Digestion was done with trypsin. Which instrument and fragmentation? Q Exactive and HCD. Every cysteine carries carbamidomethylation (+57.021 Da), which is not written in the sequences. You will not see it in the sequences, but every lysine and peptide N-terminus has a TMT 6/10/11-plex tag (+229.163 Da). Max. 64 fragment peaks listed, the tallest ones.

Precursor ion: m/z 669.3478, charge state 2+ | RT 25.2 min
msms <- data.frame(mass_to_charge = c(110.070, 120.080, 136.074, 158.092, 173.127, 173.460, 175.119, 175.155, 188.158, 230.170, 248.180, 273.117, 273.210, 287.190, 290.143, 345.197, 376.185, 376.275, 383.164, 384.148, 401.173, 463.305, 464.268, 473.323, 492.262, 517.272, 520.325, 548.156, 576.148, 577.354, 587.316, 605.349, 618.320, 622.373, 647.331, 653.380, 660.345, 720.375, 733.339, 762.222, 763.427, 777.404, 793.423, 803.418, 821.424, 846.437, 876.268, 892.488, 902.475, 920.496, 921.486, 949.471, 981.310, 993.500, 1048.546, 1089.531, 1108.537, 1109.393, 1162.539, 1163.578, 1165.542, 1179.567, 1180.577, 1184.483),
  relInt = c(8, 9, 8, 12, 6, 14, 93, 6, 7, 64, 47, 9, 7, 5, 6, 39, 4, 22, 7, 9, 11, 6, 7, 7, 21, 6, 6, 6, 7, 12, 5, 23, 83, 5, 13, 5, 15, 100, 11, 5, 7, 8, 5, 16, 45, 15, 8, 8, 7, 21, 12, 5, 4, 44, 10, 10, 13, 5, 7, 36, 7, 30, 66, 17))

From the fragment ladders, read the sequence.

The precursor has m/z 669.3478 and charge 2+, which gives a neutral mass of 1336.681 Da.

Reading the y ions from the C-terminus, with water plus a proton (19.018) as the start:
y1 175.119: +156.101 = R
y2 290.143: +115.024 = D
y4 517.272: +227.129 = a gap consistent with A + R, or L/I + N, or Q + V
y5 618.320: +101.048 = T
y6 733.339: +115.019 = D
y7 846.437: +113.098 = L/I
y8 993.500: +147.063 = F
MH+ - last y ion: 344.19 = D with the terminal +229.16

b series, N-terminal residue first, counted from a proton (1.007):
b1 345.197: +344.190 = D with the terminal +229.16
b2 492.262: +147.065 = F
b3 605.349: +113.087 = L/I
b4 720.375: +115.026 = D
b5 821.424: +101.049 = T
b6 920.496: +99.072 = V
b7 1048.546: +128.050 = Q
b8 1163.578: +115.032 = D
What remains between the final b ion and the whole peptide (MH+, less water)? 156.10 = R

The match is the peptide DFLDTVQDR. Its calculated mass is 1336.683 Da. The masses do not tell L from I, so that choice is not read from the ladders.

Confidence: confident, 99%
Peak assignments: 120.080 is imm(F) | 158.092 is y(1)-NH3+ | 175.119 is y(1)+ | 230.170 is intact tag | 273.117 is y(2)-NH3+ | 290.143 is y(2)+ | 345.197 is b(1)+ | 376.185 is FLD internal | 401.173 is y(3)-NH3+ | 464.268 is a(2)+ | 492.262 is b(2)+ | 517.272 is y(4)+ | 577.354 is a(3)+ | 605.349 is b(3)+ | 618.320 is y(5)+ | 660.345 is prec-H2O++ | 720.375 is b(4)+ | 733.339 is y(6)+ | 793.423 is a(5)+ | 803.418 is b(5)-H2O+ | 821.424 is b(5)+ | 846.437 is y(7)+ | 902.475 is b(6)-H2O+ | 920.496 is b(6)+ | 993.500 is y(8)+ | 1048.546 is b(7)+ | 1163.578 is b(8)+